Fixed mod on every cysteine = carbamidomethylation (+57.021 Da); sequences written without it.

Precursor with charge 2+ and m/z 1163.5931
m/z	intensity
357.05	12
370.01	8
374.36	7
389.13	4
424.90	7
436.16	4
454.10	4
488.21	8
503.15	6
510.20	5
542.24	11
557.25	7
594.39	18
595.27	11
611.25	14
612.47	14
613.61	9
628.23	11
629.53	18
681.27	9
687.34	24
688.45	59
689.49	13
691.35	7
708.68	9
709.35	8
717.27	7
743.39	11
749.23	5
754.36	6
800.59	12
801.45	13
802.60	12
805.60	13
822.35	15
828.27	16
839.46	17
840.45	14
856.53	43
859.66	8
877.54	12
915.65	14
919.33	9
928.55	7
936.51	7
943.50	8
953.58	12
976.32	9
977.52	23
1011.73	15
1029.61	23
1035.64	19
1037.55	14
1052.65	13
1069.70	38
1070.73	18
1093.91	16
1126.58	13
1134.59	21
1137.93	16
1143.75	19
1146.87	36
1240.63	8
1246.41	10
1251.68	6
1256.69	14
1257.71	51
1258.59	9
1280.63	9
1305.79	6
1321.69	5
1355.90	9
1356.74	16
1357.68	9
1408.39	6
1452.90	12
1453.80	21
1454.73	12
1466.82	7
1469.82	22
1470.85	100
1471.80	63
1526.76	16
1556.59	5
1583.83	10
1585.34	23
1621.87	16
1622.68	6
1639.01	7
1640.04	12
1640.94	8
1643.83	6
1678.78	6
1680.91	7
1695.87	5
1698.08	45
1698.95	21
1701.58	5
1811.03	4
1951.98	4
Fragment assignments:
mz,ion
688.45,y6
801.45,y7 +I
915.65,y8 +N
1029.61,y9 +N
1143.75,y10 +N
1257.71,y11 +N
1356.74,y12 +V
1470.85,y13 +N
1583.83,y14 +I
1698.08,y15 +N
1811.03,y16 +I
743.39,b7
856.53,b8 +I
1069.70,b10 +NV
1639.01,b15
1695.87,b16 +G
1951.98,b18 +QQ
1240.63,y11-NH3
1453.80,y13-NH3
1680.91,y15-NH3
612.47,b6-NH3
839.46,b8-NH3
953.58,b9-NH3
1052.65,b10-NH3
1280.63,b12-NH3
1621.87,b15-NH3
1678.78,b16-NH3
374.36,a4
629.53,b6 or y11^2+
689.49,y6 isotope
1070.73,b10 isotope
1258.59,y11 isotope
1357.68,y12 isotope
1454.73,y13-NH3 isotope
1471.80,y13 isotope
1622.68,b15-NH3 isotope
1698.95,y15 isotope
Suggested sequence: SLNSNININVNNNNIGQQQ[+0.9840]VK - toss-up; or SLNSNININVNNNNIGQQ[+0.9840]QVK - long shot; or SLNSNININVNNNN[+0.9840]IGQQQVK - long shot
Protein match: SWI/SNF chromatin-remodeling complex subunit SWI1 (SWI1, P09547) | Protein's organism: Saccharomyces cerevisiae

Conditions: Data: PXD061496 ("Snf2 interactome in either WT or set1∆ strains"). Material from Saccharomyces cerevisiae was analysed. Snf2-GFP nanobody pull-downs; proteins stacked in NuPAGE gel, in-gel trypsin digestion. Recorded for this sample: material: Snf2-GFP affinity purification; extract: GFP nanobody pull-down, in-gel trypsin digest. Proteins were subjected to digestion with trypsin. Acquisition instrument: Orbitrap Fusion. Fragment tolerance: 0.5 m/z.